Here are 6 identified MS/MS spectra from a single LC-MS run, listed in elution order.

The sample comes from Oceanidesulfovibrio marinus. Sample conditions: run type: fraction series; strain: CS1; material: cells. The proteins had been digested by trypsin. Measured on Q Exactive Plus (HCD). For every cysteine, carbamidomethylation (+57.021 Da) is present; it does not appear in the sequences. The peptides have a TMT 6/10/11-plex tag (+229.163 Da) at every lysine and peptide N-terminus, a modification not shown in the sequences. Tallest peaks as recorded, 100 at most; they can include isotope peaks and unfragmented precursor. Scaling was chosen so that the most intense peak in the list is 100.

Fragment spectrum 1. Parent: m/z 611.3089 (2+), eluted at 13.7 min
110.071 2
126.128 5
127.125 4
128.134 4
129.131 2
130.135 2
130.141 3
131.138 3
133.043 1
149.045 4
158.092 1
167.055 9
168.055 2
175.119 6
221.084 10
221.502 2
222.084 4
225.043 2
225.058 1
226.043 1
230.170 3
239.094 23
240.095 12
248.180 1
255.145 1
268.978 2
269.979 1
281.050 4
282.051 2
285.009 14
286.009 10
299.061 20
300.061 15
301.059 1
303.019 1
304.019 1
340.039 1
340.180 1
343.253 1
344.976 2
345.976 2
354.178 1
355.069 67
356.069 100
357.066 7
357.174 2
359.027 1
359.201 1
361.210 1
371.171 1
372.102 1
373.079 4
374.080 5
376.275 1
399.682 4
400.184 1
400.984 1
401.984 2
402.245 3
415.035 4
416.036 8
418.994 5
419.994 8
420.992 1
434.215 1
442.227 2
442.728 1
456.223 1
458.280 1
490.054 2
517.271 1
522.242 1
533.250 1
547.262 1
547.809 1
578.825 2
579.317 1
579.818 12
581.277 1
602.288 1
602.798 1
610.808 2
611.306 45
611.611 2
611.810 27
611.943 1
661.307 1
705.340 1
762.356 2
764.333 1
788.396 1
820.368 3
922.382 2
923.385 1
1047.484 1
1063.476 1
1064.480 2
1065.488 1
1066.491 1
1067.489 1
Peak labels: 175.119: y1; 402.245: y3; 517.271: y4; 361.210: b1; 705.340: b4; 820.368: b5; 1047.484: b7; 158.092: y1-NH3; 602.798: p-NH3++; 611.306: p++; 230.170: cleaved tag; 126.128: reporter ion; 127.125: reporter ion; 128.134: reporter ion; 129.131: reporter ion; 130.135: reporter ion; 130.141: reporter ion; 131.138: reporter ion; 611.810: p++ isotope
Shortlist:
- MTQDDINR | 0.90
Share of listed intensity explained: 21% | Cleavages seen: 4 of 7 | Observed mass: 1220.603 Da

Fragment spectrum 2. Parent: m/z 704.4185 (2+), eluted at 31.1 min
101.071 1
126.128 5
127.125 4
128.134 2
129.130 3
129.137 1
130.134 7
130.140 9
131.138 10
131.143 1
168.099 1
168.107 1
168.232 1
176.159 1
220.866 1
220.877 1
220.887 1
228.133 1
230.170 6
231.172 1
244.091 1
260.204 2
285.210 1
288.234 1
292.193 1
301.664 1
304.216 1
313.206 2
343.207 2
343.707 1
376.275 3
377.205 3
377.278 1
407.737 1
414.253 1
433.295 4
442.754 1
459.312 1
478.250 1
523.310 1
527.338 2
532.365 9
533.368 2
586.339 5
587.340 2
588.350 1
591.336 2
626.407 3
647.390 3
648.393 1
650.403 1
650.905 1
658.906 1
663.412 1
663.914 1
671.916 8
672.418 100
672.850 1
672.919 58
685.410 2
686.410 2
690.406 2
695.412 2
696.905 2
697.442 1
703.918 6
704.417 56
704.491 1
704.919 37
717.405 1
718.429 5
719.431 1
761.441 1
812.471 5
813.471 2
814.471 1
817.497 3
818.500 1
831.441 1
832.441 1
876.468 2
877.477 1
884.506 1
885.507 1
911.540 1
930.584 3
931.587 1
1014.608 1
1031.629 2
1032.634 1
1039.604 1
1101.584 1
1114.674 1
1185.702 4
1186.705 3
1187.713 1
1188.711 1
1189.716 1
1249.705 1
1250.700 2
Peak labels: 376.275: y1; 433.295: y2; 532.365: y3; 647.390: y4; 718.429: y5; 817.497: y6; 930.584: y7; 1031.629: y8; 377.205: b1; 478.250: b2; 591.336: b3; 690.406: b4; 761.441: b5; 876.468: b6; 1014.608: y8-NH3; 414.253: b2-CH4SO; 527.338: b3-CH4SO; 626.407: b4-CH4SO; 697.442: b5-CH4SO; 812.471: b6-CH4SO; 911.540: b7-CH4SO; 672.418: p-CH4SO++; 695.412: p-H2O++; 704.417: p++; 230.170: cleaved tag; 126.128: reporter ion; 127.125: reporter ion; 128.134: reporter ion; 129.130: reporter ion; 129.137: reporter ion; 130.134: reporter ion; 130.140: reporter ion; 131.138: reporter ion; 131.143: reporter ion; 231.172: cleaved tag isotope; 377.278: y1 isotope; 533.368: y3 isotope; 648.393: y4 isotope; 672.919: p-CH4SO++ isotope; 704.919: p++ isotope; 719.431: y5 isotope; 818.500: y6 isotope; 877.477: b6 isotope; 931.587: y7 isotope; 1032.634: y8 isotope
Shortlist:
- M[+15.9949]TLVADVGK | 0.99
Share of listed intensity explained: 82% | Cleavages seen: 8 of 8 | Observed mass: 1406.822 Da
Likely interfering peptide: GALDVQASEINEEM[+15.9949]K, 3+, precursor 703.37. Ions: 523.310: y2; 586.339: b4; 685.410: b5; 813.471: b6; 884.506: b7

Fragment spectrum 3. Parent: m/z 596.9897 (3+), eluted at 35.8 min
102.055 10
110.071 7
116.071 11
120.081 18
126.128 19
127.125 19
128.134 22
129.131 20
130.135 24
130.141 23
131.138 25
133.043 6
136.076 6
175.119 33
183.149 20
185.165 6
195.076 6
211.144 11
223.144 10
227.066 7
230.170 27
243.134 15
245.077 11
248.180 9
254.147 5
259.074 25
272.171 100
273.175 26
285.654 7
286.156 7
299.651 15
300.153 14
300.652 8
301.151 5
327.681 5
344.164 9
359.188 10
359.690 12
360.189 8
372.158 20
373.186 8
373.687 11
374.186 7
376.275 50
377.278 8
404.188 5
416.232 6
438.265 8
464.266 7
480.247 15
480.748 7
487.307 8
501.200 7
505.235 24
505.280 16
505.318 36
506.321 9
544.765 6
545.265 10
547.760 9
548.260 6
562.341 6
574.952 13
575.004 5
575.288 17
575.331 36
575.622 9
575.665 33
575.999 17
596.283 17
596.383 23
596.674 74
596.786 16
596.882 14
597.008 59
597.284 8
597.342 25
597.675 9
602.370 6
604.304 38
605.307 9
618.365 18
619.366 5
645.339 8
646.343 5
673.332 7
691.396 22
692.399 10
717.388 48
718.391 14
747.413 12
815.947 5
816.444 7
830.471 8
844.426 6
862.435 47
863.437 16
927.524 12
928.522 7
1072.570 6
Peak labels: 175.119: y1; 404.188: y3; 505.235: y4; 604.304: y5; 717.388: y6; 830.471: y7; 927.524: y8; 464.266: y8++; 505.280: b3; 618.365: b4; 747.413: b5; 862.435: b6; 1072.570: b8; 844.426: b6-H2O; 102.055: imm E; 230.170: cleaved tag; 126.128: reporter ion; 127.125: reporter ion; 128.134: reporter ion; 129.131: reporter ion; 130.135: reporter ion; 130.141: reporter ion; 131.138: reporter ion; 605.307: y5 isotope; 619.366: b4 isotope; 718.391: y6 isotope; 863.437: b6 isotope; 928.522: y8 isotope
Shortlist:
- STSIEDPILVTNDR | 0.99
Share of listed intensity explained: 33% | Cleavages seen: 10 of 13 | Observed mass: 1787.947 Da

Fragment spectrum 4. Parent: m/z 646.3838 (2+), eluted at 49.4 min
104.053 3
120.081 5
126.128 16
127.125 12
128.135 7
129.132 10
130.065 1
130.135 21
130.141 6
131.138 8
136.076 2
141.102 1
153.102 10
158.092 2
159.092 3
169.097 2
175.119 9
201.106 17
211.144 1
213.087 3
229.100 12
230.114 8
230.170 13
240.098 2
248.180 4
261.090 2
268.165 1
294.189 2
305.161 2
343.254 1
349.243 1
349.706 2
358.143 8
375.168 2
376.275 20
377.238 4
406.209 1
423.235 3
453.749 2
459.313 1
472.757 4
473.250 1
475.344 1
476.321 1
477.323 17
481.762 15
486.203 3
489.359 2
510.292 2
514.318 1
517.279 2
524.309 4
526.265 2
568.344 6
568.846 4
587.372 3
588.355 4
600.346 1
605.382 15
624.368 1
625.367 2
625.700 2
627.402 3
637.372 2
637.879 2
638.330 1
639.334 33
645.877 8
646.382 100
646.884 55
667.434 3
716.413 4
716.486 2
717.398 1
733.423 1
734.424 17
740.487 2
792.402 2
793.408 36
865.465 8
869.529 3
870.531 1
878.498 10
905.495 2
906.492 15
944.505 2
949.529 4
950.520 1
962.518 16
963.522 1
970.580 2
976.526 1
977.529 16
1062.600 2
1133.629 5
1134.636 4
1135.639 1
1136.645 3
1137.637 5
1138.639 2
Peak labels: 175.119: y1; 423.235: y3; 514.318: b3; 627.402: b4; 740.487: b5; 869.529: b6; 970.580: b7; 158.092: y1-NH3; 305.161: y2-NH3; 406.209: y3-NH3; 637.372: p-H2O++; 646.382: p++; 120.081: imm F; 230.170: cleaved tag; 126.128: reporter ion; 127.125: reporter ion; 128.135: reporter ion; 129.132: reporter ion; 130.135: reporter ion; 130.141: reporter ion; 131.138: reporter ion; 637.879: p-H2O++ isotope; 646.884: p++ isotope; 870.531: b6 isotope
Shortlist:
- GLNLLETFR | 0.90
Share of listed intensity explained: 41% | Cleavages seen: 6 of 8 | Observed mass: 1290.753 Da
Likely interfering peptide: FFDPGLAPMEQTK, 3+, precursor 647.02. Ions: 376.275: y1; 477.323: y2; 524.309: b2; 605.382: y3; 639.334: b3; 734.424: y4; 793.408: b5; 865.465: y5; 906.492: b6; 962.518: y6; 977.529: b7

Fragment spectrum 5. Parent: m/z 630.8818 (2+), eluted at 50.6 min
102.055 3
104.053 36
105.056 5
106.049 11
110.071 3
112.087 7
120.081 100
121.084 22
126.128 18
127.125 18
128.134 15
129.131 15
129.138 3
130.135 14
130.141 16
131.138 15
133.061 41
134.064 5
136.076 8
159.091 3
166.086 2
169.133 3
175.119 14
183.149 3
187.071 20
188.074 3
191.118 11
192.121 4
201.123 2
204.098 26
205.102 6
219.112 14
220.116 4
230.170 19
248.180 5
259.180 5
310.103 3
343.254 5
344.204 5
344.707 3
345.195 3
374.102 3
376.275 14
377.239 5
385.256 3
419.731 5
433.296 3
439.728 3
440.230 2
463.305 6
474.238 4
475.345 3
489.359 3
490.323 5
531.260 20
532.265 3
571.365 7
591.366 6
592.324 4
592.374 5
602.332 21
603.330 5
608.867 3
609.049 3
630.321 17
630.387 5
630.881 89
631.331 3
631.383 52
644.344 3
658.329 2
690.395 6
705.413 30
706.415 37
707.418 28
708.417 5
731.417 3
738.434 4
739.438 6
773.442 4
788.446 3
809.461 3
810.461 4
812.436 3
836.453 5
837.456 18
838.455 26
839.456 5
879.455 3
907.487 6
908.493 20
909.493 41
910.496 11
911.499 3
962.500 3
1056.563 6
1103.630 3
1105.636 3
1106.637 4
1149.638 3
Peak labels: 175.119: y1; 690.395: y6; 343.254: b1; 571.365: b3; 773.442: b5; 630.881: p++; 104.053: imm M; 112.087: imm R-NH3; 230.170: cleaved tag; 126.128: reporter ion; 127.125: reporter ion; 128.134: reporter ion; 129.131: reporter ion; 129.138: reporter ion; 130.135: reporter ion; 130.141: reporter ion; 131.138: reporter ion; 105.056: imm M isotope; 631.383: p++ isotope
Shortlist:
- LLDMALTVR | 0.90
Share of listed intensity explained: 32% | Cleavages seen: 4 of 8 | Observed mass: 1259.749 Da

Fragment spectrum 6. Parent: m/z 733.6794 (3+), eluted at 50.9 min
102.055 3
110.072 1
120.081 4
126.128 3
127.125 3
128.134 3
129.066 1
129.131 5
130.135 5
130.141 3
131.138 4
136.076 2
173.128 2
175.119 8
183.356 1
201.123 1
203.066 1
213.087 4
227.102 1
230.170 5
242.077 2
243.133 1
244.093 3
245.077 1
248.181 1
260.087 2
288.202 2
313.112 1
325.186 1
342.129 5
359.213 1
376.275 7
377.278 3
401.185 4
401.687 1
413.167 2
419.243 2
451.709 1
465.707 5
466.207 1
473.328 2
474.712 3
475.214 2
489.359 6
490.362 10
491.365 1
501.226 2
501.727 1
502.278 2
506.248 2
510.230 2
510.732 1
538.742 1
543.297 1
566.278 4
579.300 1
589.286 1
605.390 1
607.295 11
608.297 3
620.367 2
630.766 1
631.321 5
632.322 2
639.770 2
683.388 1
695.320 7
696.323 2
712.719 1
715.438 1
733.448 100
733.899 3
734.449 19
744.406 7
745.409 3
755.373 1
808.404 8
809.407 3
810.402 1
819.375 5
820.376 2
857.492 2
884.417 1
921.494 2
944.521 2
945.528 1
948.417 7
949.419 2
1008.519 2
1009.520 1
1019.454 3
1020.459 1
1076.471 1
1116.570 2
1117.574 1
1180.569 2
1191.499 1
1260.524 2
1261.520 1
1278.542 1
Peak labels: 175.119: y1; 288.202: y2; 419.243: y3; 566.278: y4; 695.320: y5; 808.404: y6; 921.494: y7; 1008.519: y8; 1180.569: y10; 359.213: b1; 506.248: b2; 607.295: b3; 819.375: b5; 948.417: b6; 1019.454: b7; 1076.471: b8; 1191.499: b9; 1278.542: b10; 502.278: y4-CH4SO; 631.321: y5-CH4SO; 744.406: y6-CH4SO; 857.492: y7-CH4SO; 944.521: y8-CH4SO; 1116.570: y10-CH4SO; 543.297: b3-CH4SO; 589.286: b3-H2O; 755.373: b5-CH4SO; 884.417: b6-CH4SO; 1260.524: b10-H2O; 579.300: a3; 242.077: GDS-H2O internal; 244.093: AGD internal; 260.087: GDS internal; 342.129: PDE internal; 413.167: PDEA internal; 102.055: imm E; 230.170: cleaved tag; 126.128: reporter ion; 127.125: reporter ion; 128.134: reporter ion; 129.131: reporter ion; 130.135: reporter ion; 130.141: reporter ion; 131.138: reporter ion; 608.297: b3 isotope; 632.322: y5-CH4SO isotope; 696.323: y5 isotope; 745.409: y6-CH4SO isotope; 809.407: y6 isotope; 820.376: b5 isotope; 945.528: y8-CH4SO isotope; 949.419: b6 isotope; 1009.520: y8 isotope; 1020.459: b7 isotope; 1117.574: y10-CH4SO isotope; 1261.520: b10-H2O isotope
Shortlist:
- EM[+15.9949]TPDEAGDSLLEM[+15.9949]MLR | 0.90
- EM[+15.9949]TPDEAGDSLLEMM[+15.9949]LR | 0.05
Share of listed intensity explained: 44% | Cleavages seen: 15 of 16 | Observed mass: 2198.016 Da